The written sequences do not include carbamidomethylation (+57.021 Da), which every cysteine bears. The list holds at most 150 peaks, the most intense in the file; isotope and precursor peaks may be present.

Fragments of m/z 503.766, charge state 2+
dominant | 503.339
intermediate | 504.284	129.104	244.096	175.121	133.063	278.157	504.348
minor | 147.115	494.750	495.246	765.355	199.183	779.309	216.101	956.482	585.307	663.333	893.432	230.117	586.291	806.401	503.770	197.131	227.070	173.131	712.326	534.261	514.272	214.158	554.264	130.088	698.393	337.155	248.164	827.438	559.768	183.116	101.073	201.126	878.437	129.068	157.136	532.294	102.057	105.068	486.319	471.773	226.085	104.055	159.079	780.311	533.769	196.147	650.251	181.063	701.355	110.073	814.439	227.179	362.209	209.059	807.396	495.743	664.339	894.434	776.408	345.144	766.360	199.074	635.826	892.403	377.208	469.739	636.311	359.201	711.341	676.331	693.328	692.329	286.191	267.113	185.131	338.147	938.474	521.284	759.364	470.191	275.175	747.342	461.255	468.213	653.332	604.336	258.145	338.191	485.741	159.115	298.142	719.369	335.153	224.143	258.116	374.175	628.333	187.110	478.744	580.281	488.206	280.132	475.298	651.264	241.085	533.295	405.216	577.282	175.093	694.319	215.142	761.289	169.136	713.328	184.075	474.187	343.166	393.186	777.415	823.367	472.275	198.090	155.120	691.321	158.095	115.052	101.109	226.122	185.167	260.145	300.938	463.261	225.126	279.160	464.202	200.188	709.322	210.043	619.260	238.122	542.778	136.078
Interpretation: LSSDELSQK, 90%
PTMs: none; Calculated monoisotopic mass: 1005.4979 Da; Bonds covered: 8 of 8; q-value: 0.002; Residues the ladder does not order: none
Interpreted peaks: 129.104 -> y1-H2O; 147.115 -> y1; 893.432 -> y8; 806.401 -> y7; 173.131 -> a2; 130.088 -> y1-NH3; 183.116 -> b2-H2O; 101.073 -> immonium Q; 201.126 -> b2; 102.057 -> immonium E; 701.355 -> y6-H2O; 362.209 -> y3; 894.434 -> y8 iso1; 275.175 -> y2; 604.336 -> y5; 719.369 -> y6; 475.298 -> y4; 101.109 -> immonium K

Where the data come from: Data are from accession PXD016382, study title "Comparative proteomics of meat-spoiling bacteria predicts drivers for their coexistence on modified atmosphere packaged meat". Recorded for this sample: material: bacterial cells; medium: meat simulation medium; time: exponential growth phase. Cleaved with trypsin. Instrument used: Q Exactive HF-X. Fragmentation used: HCD.